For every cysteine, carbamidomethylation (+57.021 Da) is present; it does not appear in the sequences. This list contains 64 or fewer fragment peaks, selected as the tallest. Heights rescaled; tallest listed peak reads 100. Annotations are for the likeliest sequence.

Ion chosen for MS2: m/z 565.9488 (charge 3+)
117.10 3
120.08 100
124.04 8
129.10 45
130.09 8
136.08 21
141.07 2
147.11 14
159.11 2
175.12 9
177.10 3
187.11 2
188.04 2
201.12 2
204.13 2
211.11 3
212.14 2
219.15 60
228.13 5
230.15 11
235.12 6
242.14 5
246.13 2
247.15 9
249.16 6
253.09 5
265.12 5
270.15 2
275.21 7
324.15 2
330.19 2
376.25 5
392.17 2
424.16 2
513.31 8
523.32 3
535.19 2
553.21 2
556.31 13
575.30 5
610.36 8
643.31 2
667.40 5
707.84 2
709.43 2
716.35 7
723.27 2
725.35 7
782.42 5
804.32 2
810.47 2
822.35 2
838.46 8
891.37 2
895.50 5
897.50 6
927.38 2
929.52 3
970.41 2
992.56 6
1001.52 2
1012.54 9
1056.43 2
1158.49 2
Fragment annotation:
147.11  y1+ +K
275.21  y2+ +K
376.25  y3+ +T
523.32  y4+ +F
610.36  y5+ +S
709.43  y6+ +V
810.47  y7+ +T
897.50  y8+ +S
1012.54  y9+ +D
575.30  y10++ +H
725.35  y13++ +EGN
247.15  b2+ +FV
129.10  y1-H2O+
130.09  y1-NH3+
716.35  y13-H2O++
970.41  b9-NH3+
219.15  a2+
159.11  VS-CO internal
187.11  VS internal
201.12  TV internal
212.14  TK-H2O internal
230.15  TK internal
253.09  HD internal
424.16  GNHD internal
120.08  imm(F)
Likeliest peptide: FVEGNHDSTVSFTKK
Confidence: 99%
Explained intensity: 66%
Cleavages seen: 11 of 14

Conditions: Digestion protease: trypsin.